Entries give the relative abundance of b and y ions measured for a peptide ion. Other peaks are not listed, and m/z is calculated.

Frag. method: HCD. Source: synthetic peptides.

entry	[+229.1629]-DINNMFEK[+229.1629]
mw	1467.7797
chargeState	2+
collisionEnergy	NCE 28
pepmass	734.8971
n | m/z (Th) | Relative | annotation
1 | 345.20 | 97 | b1+
2 | 376.28 | 100 | y1+
3 | 458.28 | 52 | b2+
4 | 505.32 | 35 | y2+
5 | 572.32 | 30 | b3+
6 | 652.39 | 45 | y3+
7 | 686.37 | 31 | b4+
8 | 783.43 | 21 | y4+
9 | 817.41 | 27 | b5+
10 | 897.47 | 15 | y5+
11 | 964.48 | 14 | b6+
12 | 1011.51 | 24 | y6+
13 | 1093.52 | 26 | b7+
14 | 1124.60 | 20 | y7+

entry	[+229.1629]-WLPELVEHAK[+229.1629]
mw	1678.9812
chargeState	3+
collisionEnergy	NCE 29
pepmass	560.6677
n | m/z (Th) | Relative | annotation
1 | 292.69 | 86 | y3++
2 | 357.21 | 33 | y4++
3 | 376.28 | 49 | y1+
4 | 406.75 | 21 | y5++
5 | 416.25 | 7 | b1+
6 | 447.31 | 100 | y2+
7 | 463.29 | 22 | y6++
8 | 529.33 | 32 | b2+
9 | 576.33 | 20 | y8++
10 | 584.37 | 76 | y3+
11 | 617.35 | 45 | b8++
12 | 632.88 | 7 | y9++
13 | 652.86 | 24 | b9++
14 | 713.41 | 43 | y4+
15 | 755.43 | 68 | b4+
16 | 812.48 | 9 | y5+
17 | 868.51 | 70 | b5+
18 | 967.58 | 33 | b6+
19 | 1096.62 | 58 | b7+
20 | 1151.66 | 1 | y8+

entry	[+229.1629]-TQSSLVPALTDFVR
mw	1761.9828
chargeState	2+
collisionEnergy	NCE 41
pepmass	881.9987
n | m/z (Th) | Relative | annotation
1 | 175.12 | 73 | y1+
2 | 274.19 | 8 | y2+
3 | 331.22 | 35 | b1+
4 | 421.26 | 100 | y3+
5 | 459.28 | 21 | b2+
6 | 536.28 | 9 | y4+
7 | 546.31 | 22 | b3+
8 | 633.34 | 70 | b4+
9 | 637.33 | 6 | y5+
10 | 746.42 | 84 | b5+
11 | 750.41 | 5 | y6+
12 | 821.45 | 3 | y7+
13 | 845.49 | 62 | b6+
14 | 918.50 | 41 | y8+
15 | 942.55 | 1 | b7+
16 | 1013.58 | 10 | b8+
17 | 1017.57 | 10 | y9+
18 | 1126.67 | 1 | b9+
19 | 1130.66 | 6 | y10+
20 | 1217.69 | 8 | y11+
21 | 1304.72 | 12 | y12+
22 | 1342.74 | 3 | b11+
23 | 1432.78 | 5 | y13+
24 | 1489.81 | 1 | b12+

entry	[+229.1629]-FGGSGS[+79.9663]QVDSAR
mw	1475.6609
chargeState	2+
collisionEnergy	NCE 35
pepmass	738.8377
n | m/z (Th) | Relative | annotation
1 | 175.12 | 52 | y1+
2 | 246.16 | 6 | y2+
3 | 333.19 | 100 | y3+
4 | 377.24 | 27 | b1+
5 | 434.26 | 8 | b2+
6 | 448.22 | 13 | y4+
7 | 491.28 | 8 | b3+
8 | 547.28 | 7 | y5+
9 | 578.31 | 8 | b4+
10 | 635.34 | 10 | b5+
11 | 675.34 | 26 | y6+

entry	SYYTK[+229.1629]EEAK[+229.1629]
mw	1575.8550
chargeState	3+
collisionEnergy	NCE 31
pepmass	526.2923
n | m/z (Th) | Relative | annotation
1 | 224.16 | 1 | y2++
2 | 251.10 | 42 | b2+
3 | 376.28 | 36 | y1+
4 | 414.17 | 8 | b3+
5 | 447.31 | 81 | y2+
6 | 501.26 | 3 | b6++
7 | 531.83 | 54 | y5++
8 | 576.36 | 36 | y3+
9 | 582.36 | 87 | y6++
10 | 663.89 | 100 | y7++
11 | 705.40 | 54 | y4+
12 | 872.47 | 3 | b5+

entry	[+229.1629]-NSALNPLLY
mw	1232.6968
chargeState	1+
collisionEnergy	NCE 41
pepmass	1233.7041
n | m/z (Th) | Relative | annotation
1 | 182.08 | 1 | y1+
2 | 295.17 | 2 | y2+
3 | 344.21 | 39 | b1+
4 | 431.25 | 92 | b2+
5 | 502.28 | 100 | b3+
6 | 615.37 | 41 | b4+
7 | 729.41 | 51 | b5+
8 | 826.46 | 6 | b6+
9 | 939.55 | 1 | b7+